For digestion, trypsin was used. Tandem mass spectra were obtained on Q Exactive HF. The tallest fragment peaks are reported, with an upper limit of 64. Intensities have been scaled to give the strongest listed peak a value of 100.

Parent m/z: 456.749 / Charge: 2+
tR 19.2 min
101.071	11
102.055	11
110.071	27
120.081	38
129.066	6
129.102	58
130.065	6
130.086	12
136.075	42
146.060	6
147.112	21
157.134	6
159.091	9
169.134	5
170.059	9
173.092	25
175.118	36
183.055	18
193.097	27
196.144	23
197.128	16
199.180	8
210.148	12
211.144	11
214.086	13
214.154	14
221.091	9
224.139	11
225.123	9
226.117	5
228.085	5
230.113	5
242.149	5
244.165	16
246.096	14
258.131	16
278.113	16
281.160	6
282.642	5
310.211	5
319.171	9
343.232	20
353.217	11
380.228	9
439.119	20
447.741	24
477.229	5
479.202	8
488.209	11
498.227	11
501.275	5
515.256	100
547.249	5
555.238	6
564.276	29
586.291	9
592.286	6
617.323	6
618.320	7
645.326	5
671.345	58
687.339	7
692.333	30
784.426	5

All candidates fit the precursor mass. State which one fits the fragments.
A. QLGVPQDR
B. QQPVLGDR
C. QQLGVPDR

Answer: A
Matched ions (b and y): 6 for A, 2 for B and 2 for C.

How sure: 0.98
Ion assignments: 175.118 is y(1), 515.256 is y(4), 258.131 is y(4)++, 671.345 is y(6), 784.426 is y(7), 242.149 is b(2), 498.227 is y(4)-NH3, 224.139 is b(2)-H2O, 225.123 is b(2)-NH3, 281.160 is b(3)-H2O, 380.228 is b(4)-H2O, 101.071 is a(1), 214.154 is a(2), 447.741 is precursor-H2O++